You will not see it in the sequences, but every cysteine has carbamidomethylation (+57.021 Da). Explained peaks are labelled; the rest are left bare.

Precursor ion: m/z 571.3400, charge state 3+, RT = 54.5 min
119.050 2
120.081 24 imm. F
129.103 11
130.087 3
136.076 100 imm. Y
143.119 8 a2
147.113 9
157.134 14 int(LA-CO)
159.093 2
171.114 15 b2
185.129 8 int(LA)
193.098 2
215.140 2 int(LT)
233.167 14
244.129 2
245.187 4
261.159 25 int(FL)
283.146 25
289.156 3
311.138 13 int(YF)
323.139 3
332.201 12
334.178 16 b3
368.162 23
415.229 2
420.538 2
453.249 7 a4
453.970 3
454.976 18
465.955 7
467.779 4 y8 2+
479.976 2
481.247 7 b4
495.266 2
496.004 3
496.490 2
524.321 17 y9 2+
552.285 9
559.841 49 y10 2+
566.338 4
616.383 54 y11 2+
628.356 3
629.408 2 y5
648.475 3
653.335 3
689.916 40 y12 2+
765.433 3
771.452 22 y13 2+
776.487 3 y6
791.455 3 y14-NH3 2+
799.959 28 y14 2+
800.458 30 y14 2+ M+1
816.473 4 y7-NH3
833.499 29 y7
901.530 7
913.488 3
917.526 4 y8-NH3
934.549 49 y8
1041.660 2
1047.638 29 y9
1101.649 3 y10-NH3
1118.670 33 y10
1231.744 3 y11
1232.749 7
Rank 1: LGYFLALTGFRLKGR (confidence 99%)
Molecular formula: C82H130N22O18
Precursor error: +2.8 ppm
Intensity explained: 76%
Bonds covered: 10 of 14
Organism: Homo sapiens

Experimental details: Source species: Homo sapiens. Digest: trypsin. Which fragmentation method? HCD.